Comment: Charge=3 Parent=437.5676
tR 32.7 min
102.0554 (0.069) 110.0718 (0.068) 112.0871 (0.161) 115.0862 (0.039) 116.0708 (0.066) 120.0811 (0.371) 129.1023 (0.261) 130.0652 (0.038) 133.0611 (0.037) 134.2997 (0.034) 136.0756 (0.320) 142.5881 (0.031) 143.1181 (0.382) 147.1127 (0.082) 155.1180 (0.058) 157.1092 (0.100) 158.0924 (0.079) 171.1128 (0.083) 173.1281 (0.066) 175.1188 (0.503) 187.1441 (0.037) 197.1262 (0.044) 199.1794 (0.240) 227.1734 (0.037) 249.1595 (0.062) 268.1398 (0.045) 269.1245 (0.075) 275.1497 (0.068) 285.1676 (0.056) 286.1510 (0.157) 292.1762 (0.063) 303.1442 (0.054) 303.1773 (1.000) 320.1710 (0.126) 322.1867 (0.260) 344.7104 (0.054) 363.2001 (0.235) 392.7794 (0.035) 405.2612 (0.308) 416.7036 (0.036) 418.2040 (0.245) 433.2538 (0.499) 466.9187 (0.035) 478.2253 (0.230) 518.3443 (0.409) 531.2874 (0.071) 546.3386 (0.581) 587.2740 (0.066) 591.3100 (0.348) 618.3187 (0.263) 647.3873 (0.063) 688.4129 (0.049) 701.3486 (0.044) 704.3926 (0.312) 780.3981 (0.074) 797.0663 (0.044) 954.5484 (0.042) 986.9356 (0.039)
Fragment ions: y1 (175.1188), y2 (303.1773), y3 (418.2040), y4 (531.2874), y5 (618.3187), b2 (320.1710), b3 (433.2538), b4 (546.3386), b6 (780.3981), y1-H2O (157.1092), y1-NH3 (158.0924), y2-H2O (285.1676), y2-NH3 (286.1510), b2-NH3 (303.1442), a2 (292.1762), a3 (405.2612), a4 (518.3443), int LL-CO (199.1794), int LL (227.1734), immonium R-NH3 (112.0871), immonium Y (136.0756)
Top candidate: RYLLM[+15.9949]SIDQR
Estimated probability: 99%
Close rivals: none close
Modifications: oxidation on M5; Formula: C56H95N17O17S; Precursor error: -0.2 ppm; Intensity explained: 58%; Protein: Small ribosomal subunit protein uS15m (MRPS15, P82914); Location: 154-163; Species: Homo sapiens; Order taken from the database: R1-Y2

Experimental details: Species of origin: Homo sapiens. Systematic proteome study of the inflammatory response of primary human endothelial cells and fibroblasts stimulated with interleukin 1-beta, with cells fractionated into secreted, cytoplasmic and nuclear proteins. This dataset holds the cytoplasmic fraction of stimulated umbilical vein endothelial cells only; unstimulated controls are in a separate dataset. Experimental condition: strain: HUVEC (primary human umbilical vein endothelial cells); material: endothelial cells; treatment: interleukin 1-beta; extract: cytoplasmic fraction; method: Q Exactive, data-dependent acquisition, label-free. The digesting enzyme was trypsin. The fragmentation method was HCD.